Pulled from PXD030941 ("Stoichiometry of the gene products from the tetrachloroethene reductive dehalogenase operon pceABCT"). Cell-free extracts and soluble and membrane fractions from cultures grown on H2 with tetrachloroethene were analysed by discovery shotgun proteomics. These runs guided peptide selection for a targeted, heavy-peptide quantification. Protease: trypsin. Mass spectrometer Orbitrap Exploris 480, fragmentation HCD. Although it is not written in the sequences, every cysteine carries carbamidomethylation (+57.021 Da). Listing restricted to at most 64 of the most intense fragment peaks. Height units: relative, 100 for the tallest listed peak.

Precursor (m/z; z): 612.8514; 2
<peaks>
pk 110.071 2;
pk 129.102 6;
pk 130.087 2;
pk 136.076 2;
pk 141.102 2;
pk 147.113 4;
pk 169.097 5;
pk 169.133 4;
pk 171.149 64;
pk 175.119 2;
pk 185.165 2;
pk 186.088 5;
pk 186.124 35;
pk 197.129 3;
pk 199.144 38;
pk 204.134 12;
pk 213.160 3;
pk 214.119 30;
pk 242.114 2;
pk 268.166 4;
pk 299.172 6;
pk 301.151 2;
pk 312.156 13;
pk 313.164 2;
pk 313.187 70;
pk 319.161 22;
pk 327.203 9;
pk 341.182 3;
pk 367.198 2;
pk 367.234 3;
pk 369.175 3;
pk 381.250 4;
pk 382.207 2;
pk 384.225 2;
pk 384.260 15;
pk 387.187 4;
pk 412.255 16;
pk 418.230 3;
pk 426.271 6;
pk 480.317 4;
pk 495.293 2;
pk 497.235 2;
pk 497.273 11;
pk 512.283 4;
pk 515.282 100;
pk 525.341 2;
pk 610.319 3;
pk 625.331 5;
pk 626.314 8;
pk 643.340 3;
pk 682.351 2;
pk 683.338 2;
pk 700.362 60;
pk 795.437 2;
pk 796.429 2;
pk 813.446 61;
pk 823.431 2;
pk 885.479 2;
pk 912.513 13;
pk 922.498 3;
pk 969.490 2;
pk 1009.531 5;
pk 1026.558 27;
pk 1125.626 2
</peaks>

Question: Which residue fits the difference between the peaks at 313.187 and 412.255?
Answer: Gap of 99.068 observed, consistent with residue mass 99.068 for valine (V).

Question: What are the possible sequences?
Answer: VVNVLGQPVDGK
How sure: near certain

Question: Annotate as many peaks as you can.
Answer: 147.113 (y1), 204.134 (y2), 319.161 (y3), 418.230 (y4), 515.282 (y5), 643.340 (y6), 700.362 (y7), 813.446 (y8), 912.513 (y9), 1026.558 (y10), 1125.626 (y11), 199.144 (b2), 313.187 (b3), 412.255 (b4), 525.341 (b5), 129.102 (y1-H2O), 130.087 (y1-NH3), 186.124 (y2-H2O), 301.151 (y3-H2O), 497.273 (y5-H2O), 625.331 (y6-H2O), 626.314 (y6-NH3), 682.351 (y7-H2O), 683.338 (y7-NH3), 795.437 (y8-H2O), 1009.531 (y10-NH3), 171.149 (a2), 384.260 (a4), 169.133 (int PV-CO), 185.165 (int VL-CO), 186.088 (int GQ), 197.129 (int PV), 213.160 (int VL), 214.119 (int VN), 299.172 (int LGQ), 312.156 (int PVD), 327.203 (int NVL), 369.175 (int PVDG), 382.207 (int GQPV), 384.225 (int NVLG), 426.271 (int VNVL)

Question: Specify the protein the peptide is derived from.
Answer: ATP synthase subunit alpha (atpA, A0A857DK31), residues 107 to 118.

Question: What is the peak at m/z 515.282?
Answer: The signal at m/z 515.282 corresponds to y5, namely the last 5 residues (PVDGK), charge 1+.

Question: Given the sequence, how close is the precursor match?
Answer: The m/z should be 612.8510 in theory, so the error is +0.7 ppm.

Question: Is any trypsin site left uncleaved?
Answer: None.